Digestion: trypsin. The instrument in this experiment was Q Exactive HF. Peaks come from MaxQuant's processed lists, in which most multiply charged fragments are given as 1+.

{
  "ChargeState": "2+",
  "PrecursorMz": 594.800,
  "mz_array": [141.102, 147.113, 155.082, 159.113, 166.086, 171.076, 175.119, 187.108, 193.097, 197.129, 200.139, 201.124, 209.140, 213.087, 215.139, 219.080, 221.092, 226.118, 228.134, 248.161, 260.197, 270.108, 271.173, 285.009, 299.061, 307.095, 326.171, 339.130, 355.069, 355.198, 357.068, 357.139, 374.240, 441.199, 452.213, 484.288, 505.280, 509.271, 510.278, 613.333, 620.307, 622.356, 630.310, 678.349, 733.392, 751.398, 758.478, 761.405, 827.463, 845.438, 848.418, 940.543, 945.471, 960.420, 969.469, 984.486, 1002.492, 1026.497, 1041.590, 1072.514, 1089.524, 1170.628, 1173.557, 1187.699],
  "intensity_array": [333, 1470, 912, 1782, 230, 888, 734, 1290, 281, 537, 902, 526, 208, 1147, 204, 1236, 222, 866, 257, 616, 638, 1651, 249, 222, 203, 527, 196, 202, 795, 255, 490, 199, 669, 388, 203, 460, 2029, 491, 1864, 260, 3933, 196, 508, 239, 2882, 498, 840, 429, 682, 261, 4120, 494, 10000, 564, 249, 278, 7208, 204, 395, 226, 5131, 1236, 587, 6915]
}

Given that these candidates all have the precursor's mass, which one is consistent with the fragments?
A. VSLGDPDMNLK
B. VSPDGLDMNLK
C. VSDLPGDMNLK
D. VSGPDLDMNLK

Pick D, VSGPDLDMNLK. The matched b and y ions number 8 for A, 9 for B, 8 for C and 11 for D.

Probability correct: 99%
Peak labels: y1 = 147.11, y2 = 260.20, y3 = 374.24, y4 = 505.28, y5 = 620.31, y6 = 733.39, y7 = 848.42, y8 = 945.47, y9 = 1002.49, y10 = 1089.52, b2 = 187.11, y9-H2O = 984.49, b3-H2O = 226.12, a2 = 159.11, int. GP = 155.08, int. NL-CO = 200.14, int. PD = 213.09, int. NL = 228.13, int. GPD = 270.11, int. PDL = 326.17, int. SGPD = 357.14, int. PDLD = 441.20